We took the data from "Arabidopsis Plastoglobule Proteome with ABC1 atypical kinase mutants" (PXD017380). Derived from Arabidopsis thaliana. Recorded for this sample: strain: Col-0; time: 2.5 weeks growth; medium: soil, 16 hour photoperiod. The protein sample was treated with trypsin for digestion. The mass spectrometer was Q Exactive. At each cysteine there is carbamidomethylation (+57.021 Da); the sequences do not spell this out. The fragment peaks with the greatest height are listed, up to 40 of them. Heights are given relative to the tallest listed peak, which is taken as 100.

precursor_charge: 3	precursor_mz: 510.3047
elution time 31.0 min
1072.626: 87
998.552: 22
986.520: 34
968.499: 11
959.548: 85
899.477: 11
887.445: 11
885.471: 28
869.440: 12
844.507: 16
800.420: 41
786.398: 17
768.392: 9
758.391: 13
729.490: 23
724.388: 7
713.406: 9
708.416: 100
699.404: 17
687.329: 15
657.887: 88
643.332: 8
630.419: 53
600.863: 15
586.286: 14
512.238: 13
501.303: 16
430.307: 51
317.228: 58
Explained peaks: 430.307 is y4, 630.419 is y6, 729.490 is y7, 844.507 is y8, 959.548 is y9, 1072.626 is y10, 600.863 is y11(2+), 657.887 is y13(2+), 708.416 is y14(2+), 800.420 is b8, 899.477 is b9, 699.404 is y14-H2O(2+)
Peptide: LTGGKLDDVTVIVAK
Confidence in the match: 0.99
Modifications: none
Formula: C68H121N17O22
Calculated mass: 1527.8872 Da
Precursor error: +3.3 ppm
Bond coverage: 9 of 14
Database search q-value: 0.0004
Order taken from the database: T10-V11, I12-K15